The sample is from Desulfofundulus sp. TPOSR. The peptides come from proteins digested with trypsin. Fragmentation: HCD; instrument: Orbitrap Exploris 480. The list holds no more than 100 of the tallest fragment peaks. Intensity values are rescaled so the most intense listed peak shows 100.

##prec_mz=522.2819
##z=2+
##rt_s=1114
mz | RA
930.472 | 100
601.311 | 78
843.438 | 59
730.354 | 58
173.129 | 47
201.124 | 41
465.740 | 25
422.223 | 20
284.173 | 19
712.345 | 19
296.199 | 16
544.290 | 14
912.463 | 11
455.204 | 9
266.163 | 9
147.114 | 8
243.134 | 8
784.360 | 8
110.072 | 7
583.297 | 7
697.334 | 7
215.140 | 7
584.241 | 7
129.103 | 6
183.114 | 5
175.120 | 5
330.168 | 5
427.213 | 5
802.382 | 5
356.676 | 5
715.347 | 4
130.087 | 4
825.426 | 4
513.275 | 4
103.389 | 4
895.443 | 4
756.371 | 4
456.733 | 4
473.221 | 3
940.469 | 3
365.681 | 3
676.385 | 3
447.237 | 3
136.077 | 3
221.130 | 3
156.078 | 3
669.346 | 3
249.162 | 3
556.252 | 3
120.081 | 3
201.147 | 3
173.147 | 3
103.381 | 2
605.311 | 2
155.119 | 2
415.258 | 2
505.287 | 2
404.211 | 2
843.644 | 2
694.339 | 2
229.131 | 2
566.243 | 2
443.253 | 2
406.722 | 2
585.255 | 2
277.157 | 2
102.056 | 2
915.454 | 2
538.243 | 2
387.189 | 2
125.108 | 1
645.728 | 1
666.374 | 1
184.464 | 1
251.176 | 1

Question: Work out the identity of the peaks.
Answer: y1 (147.114) | y2 (284.173) | y3 (447.237) | y4 (544.290) | y5 (601.311) | y6 (730.354) | y6++ (365.681) | y7 (843.438) | y7++ (422.223) | y8 (930.472) | y8++ (465.740) | b2 (201.124) | b4 (443.253) | y1-H2O (129.103) | y1-NH3 (130.087) | y2-H2O (266.163) | y6-H2O (712.345) | y6-H2O++ (356.676) | y7-H2O (825.426) | y8-H2O (912.463) | y8-H2O++ (456.733) | b2-H2O (183.114) | b3-H2O (296.199) | a2 (173.129) | a4 (415.258) | prec-H2O++ (513.275) | LE-CO internal (215.140) | LE internal (243.134) | SLE internal (330.168) | SLEG internal (387.189) | GPYH internal (455.204) | E immonium (102.056) | H immonium (110.072) | Y immonium (136.077)

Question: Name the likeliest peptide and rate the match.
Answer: ISLEGPYHK [99%]